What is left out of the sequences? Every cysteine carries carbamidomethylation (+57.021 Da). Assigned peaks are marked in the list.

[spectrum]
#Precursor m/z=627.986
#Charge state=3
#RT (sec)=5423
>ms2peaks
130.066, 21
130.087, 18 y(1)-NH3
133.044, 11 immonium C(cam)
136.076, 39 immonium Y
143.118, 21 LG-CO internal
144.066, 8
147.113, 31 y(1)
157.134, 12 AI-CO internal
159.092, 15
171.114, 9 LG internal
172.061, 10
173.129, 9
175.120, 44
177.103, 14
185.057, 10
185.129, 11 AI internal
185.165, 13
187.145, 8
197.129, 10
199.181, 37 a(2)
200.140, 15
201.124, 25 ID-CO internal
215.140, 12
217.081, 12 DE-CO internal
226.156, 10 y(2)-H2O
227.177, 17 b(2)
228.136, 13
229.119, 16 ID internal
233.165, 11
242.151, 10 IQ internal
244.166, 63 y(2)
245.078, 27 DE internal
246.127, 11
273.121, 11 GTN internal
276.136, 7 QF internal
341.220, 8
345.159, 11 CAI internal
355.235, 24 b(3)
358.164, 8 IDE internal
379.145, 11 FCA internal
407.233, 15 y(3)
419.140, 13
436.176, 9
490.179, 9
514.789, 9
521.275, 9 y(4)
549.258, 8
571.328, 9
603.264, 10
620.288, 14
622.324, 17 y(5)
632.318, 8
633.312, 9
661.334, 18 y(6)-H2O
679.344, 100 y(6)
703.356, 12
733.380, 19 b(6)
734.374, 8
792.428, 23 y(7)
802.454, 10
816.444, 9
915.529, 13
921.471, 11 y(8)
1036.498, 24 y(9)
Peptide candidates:
#1 LIQFCAIDELGTNYPK 99%
Share of listed intensity explained: 64% | Backbone bonds with an ion: 12 of 15 | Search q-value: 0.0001 | Source protein: SAP30-binding protein (SAP30BP, Q9UHR5) | Protein positions: 168-183 | Neutral mass: 1880.936 Da

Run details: The sample originates from Homo sapiens. Recorded for this sample: time: 7 h; method: label-free. Protease for the digest: trypsin. Fragmentation type: HCD.